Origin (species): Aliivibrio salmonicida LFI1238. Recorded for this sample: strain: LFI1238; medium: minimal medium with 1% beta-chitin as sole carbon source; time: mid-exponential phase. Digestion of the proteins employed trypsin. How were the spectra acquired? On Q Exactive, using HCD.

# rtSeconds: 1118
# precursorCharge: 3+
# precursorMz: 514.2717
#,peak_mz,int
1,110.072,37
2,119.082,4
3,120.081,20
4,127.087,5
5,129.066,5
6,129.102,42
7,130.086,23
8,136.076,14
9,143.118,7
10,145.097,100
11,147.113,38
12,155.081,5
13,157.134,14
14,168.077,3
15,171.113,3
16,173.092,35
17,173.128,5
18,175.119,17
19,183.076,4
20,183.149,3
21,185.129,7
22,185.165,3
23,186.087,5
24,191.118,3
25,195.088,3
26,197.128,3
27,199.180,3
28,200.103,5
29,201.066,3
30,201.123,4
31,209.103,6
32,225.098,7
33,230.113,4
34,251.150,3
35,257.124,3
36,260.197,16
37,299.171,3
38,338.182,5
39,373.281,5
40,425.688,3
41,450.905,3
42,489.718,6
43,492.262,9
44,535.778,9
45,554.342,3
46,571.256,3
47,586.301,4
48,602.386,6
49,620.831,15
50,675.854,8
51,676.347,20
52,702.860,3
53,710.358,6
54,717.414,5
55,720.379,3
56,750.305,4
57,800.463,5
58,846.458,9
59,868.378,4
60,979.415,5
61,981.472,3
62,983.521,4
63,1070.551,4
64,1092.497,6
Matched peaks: y1 +K (147.113), y2 +L (260.197), y3 +L (373.281), y5 +TQ (602.386), y6 +D (717.414), y7 +E (846.458), y8 +H (983.521), y8++ (492.262), y9 +S (1070.551), y9++ (535.778), y11++ +GL (620.831), y13++ +AQ (720.379), b2 +TA (173.092), y1-H2O (129.102), y1-NH3 (130.086), y12-H2O++ (675.854), y12-NH3++ (676.347), b2-H2O (155.081), a2 (145.097), internal-GL-CO (143.118), internal-GL (171.113), internal-LS-CO (173.128), internal-QG (186.087), internal-AQ (200.103), internal-LS (201.123), internal-SH (225.098), internal-TQ (230.113), internal-AQG (257.124), internal-QGL (299.171), internal-LSH (338.182), imm(H) (110.072)
Potential peptides:
- TAQGLSHEDTQLLK | 0.99
Mass error: +2.6 ppm
Bonds covered: 11 of 13
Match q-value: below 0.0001
Order not fixed by the main ion series: G4-L5, T10-Q11